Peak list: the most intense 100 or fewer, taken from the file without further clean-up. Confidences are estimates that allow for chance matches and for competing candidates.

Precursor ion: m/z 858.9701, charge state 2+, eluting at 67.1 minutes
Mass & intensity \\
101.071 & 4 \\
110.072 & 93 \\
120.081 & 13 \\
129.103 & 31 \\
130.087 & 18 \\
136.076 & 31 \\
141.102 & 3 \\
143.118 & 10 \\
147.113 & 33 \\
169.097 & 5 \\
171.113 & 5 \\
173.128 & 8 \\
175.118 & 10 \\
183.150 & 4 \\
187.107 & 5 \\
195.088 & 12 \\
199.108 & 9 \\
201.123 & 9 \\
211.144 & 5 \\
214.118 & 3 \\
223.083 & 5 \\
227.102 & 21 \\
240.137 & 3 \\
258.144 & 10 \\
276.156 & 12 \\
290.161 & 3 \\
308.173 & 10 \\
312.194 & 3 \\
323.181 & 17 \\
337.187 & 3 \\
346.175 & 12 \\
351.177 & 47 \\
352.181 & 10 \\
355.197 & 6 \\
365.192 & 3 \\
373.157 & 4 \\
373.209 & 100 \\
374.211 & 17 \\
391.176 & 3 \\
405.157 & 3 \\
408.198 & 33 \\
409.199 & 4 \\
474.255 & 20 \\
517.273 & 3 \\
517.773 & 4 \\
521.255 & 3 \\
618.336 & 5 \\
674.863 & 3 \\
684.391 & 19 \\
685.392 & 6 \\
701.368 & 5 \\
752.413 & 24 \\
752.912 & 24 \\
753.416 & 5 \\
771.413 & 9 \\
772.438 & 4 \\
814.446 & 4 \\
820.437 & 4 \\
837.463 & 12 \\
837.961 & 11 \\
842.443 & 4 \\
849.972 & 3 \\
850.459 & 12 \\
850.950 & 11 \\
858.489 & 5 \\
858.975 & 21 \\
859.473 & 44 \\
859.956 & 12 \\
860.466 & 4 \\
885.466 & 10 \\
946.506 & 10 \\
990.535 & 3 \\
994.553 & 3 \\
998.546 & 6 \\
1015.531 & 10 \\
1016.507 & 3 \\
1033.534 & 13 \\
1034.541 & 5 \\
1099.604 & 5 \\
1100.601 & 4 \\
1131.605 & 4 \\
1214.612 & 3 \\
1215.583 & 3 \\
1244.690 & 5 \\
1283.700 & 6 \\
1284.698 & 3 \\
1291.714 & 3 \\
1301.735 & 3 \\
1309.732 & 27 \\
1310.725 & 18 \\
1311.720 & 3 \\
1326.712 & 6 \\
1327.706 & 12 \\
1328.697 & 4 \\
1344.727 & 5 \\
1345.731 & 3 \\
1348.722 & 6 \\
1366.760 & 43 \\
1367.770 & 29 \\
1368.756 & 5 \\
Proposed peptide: [+43.0058]-GLHGPLTLNSPLTPEK
Match probability: 0.99
Modifications: carbamylation on the N-terminus
Error: +2.9 ppm
Bonds covered: 12 of 15
Measured neutral mass: 1715.926 Da
Order not fixed by the main ion series: G1-L2, P5-L6, P11-L12
Assigned peaks: y1 (147.113); y2 (276.156); y3 (373.209); y4 (474.255); y6 (684.391); y7 (771.413); y8 (885.466); y9 (998.546); y10 (1099.604); y12 (1309.732); y13 (1366.760); y14²⁺ (752.413); b2 (214.118); b3 (351.177); b4 (408.198); b6 (618.336); b9 (946.506); b10 (1033.534); b10²⁺ (517.273); b13 (1344.727); y1-H2O (129.103); y1-NH3 (130.087); y2-H2O (258.144); y3-H2O (355.197); y12-H2O (1291.714); b7-H2O (701.368); b8-H2O (814.446); b10-H2O (1015.531); b10-NH3 (1016.507); b13-H2O (1326.712); b13-NH3 (1327.706); a3 (323.181); parent-H2O²⁺ (849.972); parent-NH3²⁺ (850.459); int TP-CO (171.113); int PL-CO (183.150); int HG (195.088); int TP (199.108); int PL (211.144); int PE (227.102); int LHG (308.173); int PLT (312.194); imm(H) (110.072); b3 M+1 (352.181); y3 M+1 (374.211); b4 M+1 (409.199); b10²⁺ M+1 (517.773); y6 M+1 (685.392); y14²⁺ M+1 (752.912); y14²⁺ M+2 (753.416); b10 M+1 (1034.541); y10 M+1 (1100.601); y12 M+1 (1310.725); y12 M+2 (1311.720); b13 M+1 (1345.731); y13 M+1 (1367.770)

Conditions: This sample is of Homo sapiens origin. Conditions of this sample: material: liver tissue; method: LC-MS/MS, Q Exactive HF. Cleavage enzyme: trypsin. Ions fragmented via HCD.